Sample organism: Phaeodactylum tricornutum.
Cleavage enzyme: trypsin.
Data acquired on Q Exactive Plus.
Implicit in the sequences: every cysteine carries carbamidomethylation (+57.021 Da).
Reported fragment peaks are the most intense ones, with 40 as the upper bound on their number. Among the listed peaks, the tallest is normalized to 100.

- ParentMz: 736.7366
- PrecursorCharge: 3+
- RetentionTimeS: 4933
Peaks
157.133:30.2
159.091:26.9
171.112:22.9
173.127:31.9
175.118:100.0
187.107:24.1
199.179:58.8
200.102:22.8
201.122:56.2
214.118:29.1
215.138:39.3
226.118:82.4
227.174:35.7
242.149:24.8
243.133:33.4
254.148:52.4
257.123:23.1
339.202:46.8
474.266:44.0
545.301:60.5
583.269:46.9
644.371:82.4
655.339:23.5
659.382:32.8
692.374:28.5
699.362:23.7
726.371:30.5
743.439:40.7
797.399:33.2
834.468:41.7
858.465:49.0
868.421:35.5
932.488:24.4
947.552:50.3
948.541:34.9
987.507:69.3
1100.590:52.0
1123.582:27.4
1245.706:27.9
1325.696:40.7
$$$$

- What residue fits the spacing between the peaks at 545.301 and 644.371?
  Between the peaks lies a gap of 99.070, matching valine (V), for which the residue mass is 99.068.

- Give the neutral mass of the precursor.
  Result 2207.188 Da; calc: (m/z − 1.00728) × 3.

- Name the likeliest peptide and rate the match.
  ATVLENAALPQLEDVVAAVER (0.99)

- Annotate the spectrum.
  175.118 -> y(1); 242.149 -> int VAA; 254.148 -> b(3)-H2O; 257.123 -> int NAA; 339.202 -> int LPQ; 474.266 -> y(4); 545.301 -> y(5); 583.269 -> int PQLED; 644.371 -> y(6); 699.362 -> b(7); 743.439 -> y(7); 858.465 -> y(8); 987.507 -> y(9); 1100.590 -> y(10); 1325.696 -> y(12)

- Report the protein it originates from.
  Pyruvate dehydrogenase E1 component subunit beta (PTTT1_LOCUS12162, A0A8J9T1Q3), residues 311 to 331.

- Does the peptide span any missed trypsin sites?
  None present.

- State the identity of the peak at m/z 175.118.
  The ion at m/z 175.118 is y(1), corresponding to the last residue (R), charge 1+.